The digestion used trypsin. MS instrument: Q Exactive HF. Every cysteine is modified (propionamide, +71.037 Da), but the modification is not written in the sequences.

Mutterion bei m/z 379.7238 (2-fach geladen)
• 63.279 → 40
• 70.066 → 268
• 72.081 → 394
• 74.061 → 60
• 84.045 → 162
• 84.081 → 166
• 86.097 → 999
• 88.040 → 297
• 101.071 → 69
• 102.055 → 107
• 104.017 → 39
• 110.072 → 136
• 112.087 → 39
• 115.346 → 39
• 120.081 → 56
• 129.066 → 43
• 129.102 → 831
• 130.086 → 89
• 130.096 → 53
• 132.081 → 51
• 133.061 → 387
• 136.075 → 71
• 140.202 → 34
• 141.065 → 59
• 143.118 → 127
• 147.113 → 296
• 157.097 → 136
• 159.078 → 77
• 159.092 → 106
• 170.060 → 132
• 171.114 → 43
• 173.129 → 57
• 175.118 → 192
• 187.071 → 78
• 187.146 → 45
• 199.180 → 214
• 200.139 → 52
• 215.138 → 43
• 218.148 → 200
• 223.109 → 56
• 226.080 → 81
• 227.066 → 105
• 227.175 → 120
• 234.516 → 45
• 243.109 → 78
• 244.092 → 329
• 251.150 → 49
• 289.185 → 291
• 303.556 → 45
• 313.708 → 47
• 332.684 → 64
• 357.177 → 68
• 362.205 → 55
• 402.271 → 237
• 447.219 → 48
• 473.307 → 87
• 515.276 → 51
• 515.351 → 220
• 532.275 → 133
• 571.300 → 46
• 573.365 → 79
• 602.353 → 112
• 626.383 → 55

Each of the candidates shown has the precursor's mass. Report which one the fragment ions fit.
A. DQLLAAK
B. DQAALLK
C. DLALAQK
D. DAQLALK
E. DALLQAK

A fits best. The number of matched b and y ions is 7 for A, 3 for B, 1 for C, 2 for D and 3 for E.

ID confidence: 99%
Fragment matches: y1 147.113, y2 218.148, y3 289.185, y4 402.271, y5 515.351, b2 244.092, b3 357.177, y1-H2O 129.102, y1-NH3 130.086, y2-H2O 200.139, y6-NH3 626.383, b2-H2O 226.080, b2-NH3 227.066, a1 88.040, immonium Q-NH3 84.045, immonium K-NH3 84.081, immonium L/I 86.097, immonium Q 101.071